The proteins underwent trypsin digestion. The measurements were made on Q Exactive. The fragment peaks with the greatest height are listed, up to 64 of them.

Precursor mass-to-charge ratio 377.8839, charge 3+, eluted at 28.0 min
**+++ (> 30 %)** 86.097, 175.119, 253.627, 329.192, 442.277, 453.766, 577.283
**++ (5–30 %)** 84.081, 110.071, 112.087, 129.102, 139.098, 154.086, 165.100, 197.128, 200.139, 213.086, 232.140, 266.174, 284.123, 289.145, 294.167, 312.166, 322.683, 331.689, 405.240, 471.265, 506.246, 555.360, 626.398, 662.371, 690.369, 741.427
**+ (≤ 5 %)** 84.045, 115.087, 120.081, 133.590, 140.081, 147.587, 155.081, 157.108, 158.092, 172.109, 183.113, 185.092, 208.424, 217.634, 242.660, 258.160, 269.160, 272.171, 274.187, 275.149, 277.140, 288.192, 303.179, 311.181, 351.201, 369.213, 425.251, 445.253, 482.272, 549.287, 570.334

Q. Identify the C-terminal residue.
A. R = arginine.

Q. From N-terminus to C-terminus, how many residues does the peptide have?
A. Number of residues: 10.

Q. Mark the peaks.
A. 175.119 y1, 232.140 y2, 329.192 y3, 165.100 y3²⁺, 442.277 y4, 555.360 y5, 626.398 y6, 741.427 y7, 294.167 b2, 147.587 b2²⁺, 506.246 b4, 253.627 b4²⁺, 577.283 b5, 289.145 b5²⁺, 690.369 b6, 157.108 y1-H2O, 158.092 y1-NH3, 311.181 y3-H2O, 312.166 y3-NH3, 425.251 y4-NH3, 277.140 b2-NH3, 266.174 a2, 549.287 a5, 662.371 a6, 155.081 int(PG), 185.092 int(PD-CO), 213.086 int(PD), 284.123 int(PDA), 86.097 L/I immonium, 110.071 H immonium, 112.087 R-NH3 immonium

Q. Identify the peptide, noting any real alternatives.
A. RHPDAILPGR
Posterior probability: 0.99

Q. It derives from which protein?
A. Argininosuccinate lyase (argH, A0A9R0UBB9), residues 152 to 161.

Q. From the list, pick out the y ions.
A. y1, y2, y3, y4, y5, y6 and y7.

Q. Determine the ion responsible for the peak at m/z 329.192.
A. The signal at m/z 329.192 is annotated y3: the last 3 residues (PGR), charge 1+.